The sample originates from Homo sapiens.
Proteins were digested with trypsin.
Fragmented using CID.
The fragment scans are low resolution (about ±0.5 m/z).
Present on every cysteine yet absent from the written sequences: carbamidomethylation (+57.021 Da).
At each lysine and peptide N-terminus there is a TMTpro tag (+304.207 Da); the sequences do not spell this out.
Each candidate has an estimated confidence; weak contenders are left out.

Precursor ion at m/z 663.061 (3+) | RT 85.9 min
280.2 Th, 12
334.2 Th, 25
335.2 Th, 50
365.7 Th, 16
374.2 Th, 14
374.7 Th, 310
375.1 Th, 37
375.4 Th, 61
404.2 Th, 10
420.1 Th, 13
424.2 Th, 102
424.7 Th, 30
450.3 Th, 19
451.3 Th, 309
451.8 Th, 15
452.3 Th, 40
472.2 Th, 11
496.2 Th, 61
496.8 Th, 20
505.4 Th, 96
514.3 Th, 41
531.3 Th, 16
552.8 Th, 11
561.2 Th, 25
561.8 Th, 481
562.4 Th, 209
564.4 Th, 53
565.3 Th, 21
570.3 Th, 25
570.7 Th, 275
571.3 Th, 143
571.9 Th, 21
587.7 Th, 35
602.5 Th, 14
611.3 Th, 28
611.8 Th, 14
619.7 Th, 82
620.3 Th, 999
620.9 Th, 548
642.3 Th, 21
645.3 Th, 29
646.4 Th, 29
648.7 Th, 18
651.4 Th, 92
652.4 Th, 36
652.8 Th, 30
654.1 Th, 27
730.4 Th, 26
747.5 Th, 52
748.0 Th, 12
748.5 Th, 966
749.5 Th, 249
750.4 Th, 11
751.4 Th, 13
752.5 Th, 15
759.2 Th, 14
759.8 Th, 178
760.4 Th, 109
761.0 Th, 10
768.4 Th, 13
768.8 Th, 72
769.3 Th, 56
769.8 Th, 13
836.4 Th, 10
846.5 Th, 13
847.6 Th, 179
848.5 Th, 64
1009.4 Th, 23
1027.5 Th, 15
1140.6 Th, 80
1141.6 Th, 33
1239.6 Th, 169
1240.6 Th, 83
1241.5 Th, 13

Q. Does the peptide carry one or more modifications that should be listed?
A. No reportable modification.

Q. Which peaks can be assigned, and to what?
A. 620.3 b9++; 748.5 y4; 561.8 b8-H2O++; 374.7 y4++; 451.3 y1; 570.7 b8++; 749.5 y4 13C; 847.6 y5; 759.8 b12-H2O++; 1239.6 b9; 424.2 y5++; 505.4 b7-H2O++; 651.4 y3; 1240.6 b9 13C; 1140.6 b8; 768.8 b12++; 848.5 y5 13C; 564.4 y2; 514.3 b7++; 652.4 y3 13C; 1141.6 b8 13C; 611.3 b9-H2O++; 654.1 y10++; 730.4 y4-H2O; 1009.4 b7-H2O; 565.3 y2 13C

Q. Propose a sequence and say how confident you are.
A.
1) VYNASSTIVPSLK (99%)

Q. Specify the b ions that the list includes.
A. b7, b8, b9 and b12.

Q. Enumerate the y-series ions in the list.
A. y1, y2, y3, y4, y5 and y10.

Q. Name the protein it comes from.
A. Aladin (AAAS, Q9NRG9), residues 177 to 189.